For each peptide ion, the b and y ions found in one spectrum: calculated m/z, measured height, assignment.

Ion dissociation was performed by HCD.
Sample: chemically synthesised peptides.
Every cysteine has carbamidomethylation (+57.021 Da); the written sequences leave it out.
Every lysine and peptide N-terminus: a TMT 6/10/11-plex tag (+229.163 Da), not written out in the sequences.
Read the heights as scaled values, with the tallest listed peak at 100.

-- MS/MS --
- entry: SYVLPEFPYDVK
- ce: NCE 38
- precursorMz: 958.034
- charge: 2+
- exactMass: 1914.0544
# Peak m/z;height;Annotation
317.202;35.0;b1
376.276;40.0;y1
475.344;73.0;y2
480.266;73.0;b2
579.334;100.0;b3
590.371;13.0;y3
692.418;54.0;b4
753.434;3.0;y4
789.471;1.0;b5
850.487;30.0;y5
918.513;8.0;b6
997.556;9.0;y6
1065.582;3.0;b7
1126.598;1.0;y7
1223.651;17.0;y8
1336.735;3.0;y9

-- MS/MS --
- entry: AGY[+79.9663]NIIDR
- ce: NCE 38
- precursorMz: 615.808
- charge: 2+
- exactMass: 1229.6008
# Peak m/z;height;Annotation
175.119;100.0;y1
290.146;15.0;y2
301.207;10.0;b1
358.229;6.0;b2
403.230;7.0;y3
601.258;6.0;b3
715.301;23.0;b4
828.385;31.0;b5
930.408;10.0;y7
941.469;11.0;b6
1056.496;30.0;b7

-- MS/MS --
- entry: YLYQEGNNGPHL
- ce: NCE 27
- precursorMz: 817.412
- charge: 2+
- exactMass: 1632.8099
# Peak m/z;height;Annotation
269.161;8.0;y2
366.214;17.0;y3
393.234;13.0;b1
423.235;15.0;y4
506.318;18.0;b2
537.278;10.0;y5
669.381;9.0;b3
708.342;14.0;y7
751.865;100.0;b11^2
797.440;11.0;b4
837.385;4.0;y8
926.482;16.0;b5
1097.547;10.0;b7
1128.507;6.0;y10
1211.589;12.0;b8
1241.591;9.0;y11
1268.611;22.0;b9

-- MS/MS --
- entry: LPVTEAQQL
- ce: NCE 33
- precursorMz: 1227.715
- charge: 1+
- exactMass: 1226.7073
# Peak m/z;height;Annotation
260.160;4.0;y2
343.254;100.0;b1
388.219;3.0;y3
440.307;13.0;b2
459.256;1.0;y4
539.375;35.0;b3
640.423;23.0;b4
689.346;2.0;y6
769.466;48.0;b5
840.503;31.0;b6
885.468;18.0;y8
968.561;29.0;b7
1096.620;17.0;b8

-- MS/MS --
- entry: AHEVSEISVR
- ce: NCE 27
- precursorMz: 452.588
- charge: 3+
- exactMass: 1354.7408
# Peak m/z;height;Annotation
175.119;7.0;y1
219.637;16.0;b2^2
274.187;3.0;y2
284.158;100.0;b3^2
301.207;4.0;b1
333.692;45.0;b4^2
345.693;2.0;y6^2
361.219;25.0;y3
377.208;18.0;b5^2
395.227;1.0;y7^2
438.266;36.0;b2
441.730;19.0;b6^2
474.303;29.0;y4
498.272;2.0;b7^2
541.788;1.0;b8^2
567.309;32.0;b3
603.346;16.0;y5
666.377;5.0;b4
690.378;67.0;y6
753.409;1.0;b5
789.446;11.0;y7
882.452;2.0;b6
918.489;1.0;y8

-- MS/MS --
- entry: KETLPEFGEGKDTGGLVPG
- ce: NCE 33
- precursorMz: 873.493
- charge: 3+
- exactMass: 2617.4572
# Peak m/z;height;Annotation
173.092;100.0;y2
272.160;6.2;y3
294.218;1.0;b1^2
358.739;5.2;b2^2
409.263;12.5;b3^2
465.805;27.1;b4^2
514.331;3.1;b5^2
578.853;18.8;b6^2
587.428;4.2;b1
652.387;9.4;b7^2
680.897;4.2;b8^2
716.471;3.1;b2
745.419;85.4;b9^2
773.930;1.0;b10^2
817.518;4.2;b3
930.602;13.5;b4
952.558;2.1;b11^2
1010.072;9.4;b12^2
1060.596;2.1;b13^2
1089.106;2.1;b14^2
1117.617;19.8;b15^2
1129.641;1.0;y10
1156.698;4.2;b6
1174.159;40.6;b16^2
1223.693;24.0;b17^2
1303.766;2.1;b7

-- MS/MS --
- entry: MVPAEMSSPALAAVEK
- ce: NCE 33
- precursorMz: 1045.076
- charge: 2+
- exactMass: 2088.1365
# Peak m/z;height;Annotation
361.211;72.0;b1
376.276;27.0;y1
460.279;100.0;b2
505.318;18.0;y2
557.332;2.0;b3
604.387;11.0;y3
628.369;5.0;b4
675.424;11.0;y4
746.461;10.0;y5
757.412;11.0;b5
815.440;2.0;y14^2
859.545;4.0;y6
888.452;4.0;b6
930.582;1.0;y7
975.484;4.0;b7
1027.635;16.0;y8
1062.516;6.0;b8
1114.667;5.0;y9
1201.699;4.0;y10
1230.606;2.0;b10
1332.740;3.0;y11
1343.690;2.0;b11
1414.727;1.0;b12
1461.782;1.0;y12
1485.764;1.0;b13
1629.872;9.0;y14